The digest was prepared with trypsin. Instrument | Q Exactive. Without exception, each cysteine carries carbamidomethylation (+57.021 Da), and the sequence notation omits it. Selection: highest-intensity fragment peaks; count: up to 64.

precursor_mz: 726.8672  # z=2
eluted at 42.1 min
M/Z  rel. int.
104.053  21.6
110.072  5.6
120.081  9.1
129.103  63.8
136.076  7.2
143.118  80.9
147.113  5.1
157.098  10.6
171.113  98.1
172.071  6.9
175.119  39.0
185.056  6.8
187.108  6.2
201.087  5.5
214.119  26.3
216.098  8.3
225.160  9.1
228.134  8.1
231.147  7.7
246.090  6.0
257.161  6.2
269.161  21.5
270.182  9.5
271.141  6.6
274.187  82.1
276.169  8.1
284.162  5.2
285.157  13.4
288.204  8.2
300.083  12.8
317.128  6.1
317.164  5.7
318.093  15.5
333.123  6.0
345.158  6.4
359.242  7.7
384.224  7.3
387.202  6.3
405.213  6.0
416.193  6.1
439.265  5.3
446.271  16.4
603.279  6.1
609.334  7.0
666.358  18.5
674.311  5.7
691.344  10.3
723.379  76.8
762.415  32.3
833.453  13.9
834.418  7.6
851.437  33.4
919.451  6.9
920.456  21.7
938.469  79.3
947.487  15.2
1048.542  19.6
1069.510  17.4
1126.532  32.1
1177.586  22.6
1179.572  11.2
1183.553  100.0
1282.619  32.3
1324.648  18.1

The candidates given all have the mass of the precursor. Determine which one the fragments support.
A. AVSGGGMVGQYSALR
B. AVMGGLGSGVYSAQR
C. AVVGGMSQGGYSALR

C

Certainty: firm
Fragment ions: y_12 at 1183.553, b_2 at 171.113, a_2 at 143.118, y_9 at 938.469, y_7 at 723.379, int(VG-CO) at 129.103, y_1 at 175.119, y_8 at 851.437, y_13 at 1282.619, y_11 at 1126.532, int(VGG) at 214.119, y_9-H2O at 920.456, immonium M at 104.053, y_6 at 666.358, y_10 at 1069.510, y_4 at 446.271, int(VG) at 157.098, y_14++ at 691.344, b_3 at 270.182, int(SQ) at 216.098, y_2 at 288.204, y_3 at 359.242, y_8-NH3 at 834.418, b_5 at 384.224, immonium Y at 136.076, y_5 at 609.334, int(VGGM) at 345.158, int(GGMS) at 333.123, int(GGM) at 246.090